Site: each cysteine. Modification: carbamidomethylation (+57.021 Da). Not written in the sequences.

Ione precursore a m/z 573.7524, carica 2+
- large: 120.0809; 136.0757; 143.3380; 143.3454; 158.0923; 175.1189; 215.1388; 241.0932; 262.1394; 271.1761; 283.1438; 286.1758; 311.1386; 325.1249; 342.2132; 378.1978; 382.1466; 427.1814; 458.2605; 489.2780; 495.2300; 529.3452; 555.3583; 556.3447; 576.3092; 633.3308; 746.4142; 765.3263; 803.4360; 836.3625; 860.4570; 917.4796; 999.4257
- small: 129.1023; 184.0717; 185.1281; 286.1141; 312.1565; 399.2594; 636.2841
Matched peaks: 378.1978 [y4], 636.2841 [y6], 765.3263 [y7], 836.3625 [y8], 999.4257 [y9], 311.1386 [b2], 129.1023 [y1-H2O], 283.1438 [a2], 120.0809 [immonium F], 136.0757 [immonium Y]
Best match: FYAEEEGSSK 99%
Modified residues: none
Chemical formula: C50H71N11O20
Monoisotopic mass: 1145.4877 Da
Bond coverage: 5 of 9
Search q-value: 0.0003
Taxon: Phaffia rhodozyma

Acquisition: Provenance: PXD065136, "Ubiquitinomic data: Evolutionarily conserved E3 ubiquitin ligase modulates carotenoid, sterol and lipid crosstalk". Organism(s): Phaffia rhodozyma. Recorded for this sample: strain: CBS 6938; material: cells; time: 12 h culture; extract: K-ε-GG ubiquitin remnant peptide enrichment. The peptides result from digestion with trypsin. Peptides were fragmented with HCD and the spectra were recorded on Q Exactive HF-X.